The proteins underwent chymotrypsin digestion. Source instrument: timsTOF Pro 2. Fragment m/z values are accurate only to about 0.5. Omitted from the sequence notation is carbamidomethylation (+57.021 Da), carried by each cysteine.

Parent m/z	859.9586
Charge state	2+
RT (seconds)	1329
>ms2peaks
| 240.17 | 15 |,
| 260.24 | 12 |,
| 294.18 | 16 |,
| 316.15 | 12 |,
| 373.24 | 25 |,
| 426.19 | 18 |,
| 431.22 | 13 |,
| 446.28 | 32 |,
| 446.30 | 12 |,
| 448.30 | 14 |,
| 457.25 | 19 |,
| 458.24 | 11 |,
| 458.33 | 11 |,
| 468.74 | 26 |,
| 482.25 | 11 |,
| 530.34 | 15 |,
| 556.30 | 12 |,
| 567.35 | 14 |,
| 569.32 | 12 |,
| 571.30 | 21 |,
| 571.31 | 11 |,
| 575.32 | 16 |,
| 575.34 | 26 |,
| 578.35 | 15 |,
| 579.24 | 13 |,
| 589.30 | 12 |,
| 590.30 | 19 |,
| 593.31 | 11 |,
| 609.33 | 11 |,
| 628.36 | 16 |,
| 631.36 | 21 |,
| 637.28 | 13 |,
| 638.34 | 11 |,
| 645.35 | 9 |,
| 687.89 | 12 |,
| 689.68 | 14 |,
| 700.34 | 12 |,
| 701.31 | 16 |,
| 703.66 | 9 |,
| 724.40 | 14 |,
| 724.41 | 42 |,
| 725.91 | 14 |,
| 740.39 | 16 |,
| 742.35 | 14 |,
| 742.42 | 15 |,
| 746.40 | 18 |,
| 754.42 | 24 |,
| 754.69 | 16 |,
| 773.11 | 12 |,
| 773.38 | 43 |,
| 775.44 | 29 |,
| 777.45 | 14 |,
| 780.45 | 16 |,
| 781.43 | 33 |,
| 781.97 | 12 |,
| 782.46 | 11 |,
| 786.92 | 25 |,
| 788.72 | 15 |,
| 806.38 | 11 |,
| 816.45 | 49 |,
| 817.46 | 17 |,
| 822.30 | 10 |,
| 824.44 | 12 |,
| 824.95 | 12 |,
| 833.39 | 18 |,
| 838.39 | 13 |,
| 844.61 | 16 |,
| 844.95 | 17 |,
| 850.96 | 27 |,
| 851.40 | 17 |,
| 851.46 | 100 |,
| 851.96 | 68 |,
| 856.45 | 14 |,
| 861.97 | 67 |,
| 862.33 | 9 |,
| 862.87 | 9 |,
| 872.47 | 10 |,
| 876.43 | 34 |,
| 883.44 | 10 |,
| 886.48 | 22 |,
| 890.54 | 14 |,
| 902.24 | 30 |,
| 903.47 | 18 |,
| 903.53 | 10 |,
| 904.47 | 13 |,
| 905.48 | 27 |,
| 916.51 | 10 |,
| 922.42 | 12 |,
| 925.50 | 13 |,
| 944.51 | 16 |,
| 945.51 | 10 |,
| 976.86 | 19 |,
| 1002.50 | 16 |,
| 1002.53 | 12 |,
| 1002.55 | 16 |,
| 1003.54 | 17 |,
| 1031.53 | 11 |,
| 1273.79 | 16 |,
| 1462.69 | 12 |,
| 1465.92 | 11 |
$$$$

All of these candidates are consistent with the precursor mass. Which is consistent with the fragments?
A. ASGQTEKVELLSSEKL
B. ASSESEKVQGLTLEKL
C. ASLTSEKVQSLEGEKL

C = ASLTSEKVQSLEGEKL. Matched b and y ions by option: 5 for A, 6 for B and 16 for C.

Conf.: 99%
Matched peaks: 260.24 y2, 373.24 b4, 446.28 y4, 571.30 b6-H2O, 575.34 y5, 589.30 b6, 700.34 b7-NH3, 724.41 y13²⁺, 775.44 y7, 816.45 b8, 817.46 b8 isotope, 824.44 y15²⁺, 850.96 precursor-H2O²⁺, 886.48 y8-NH3, 903.47 y8, 944.51 b9, 945.51 b9 isotope, 1002.50 y9, 1031.53 b10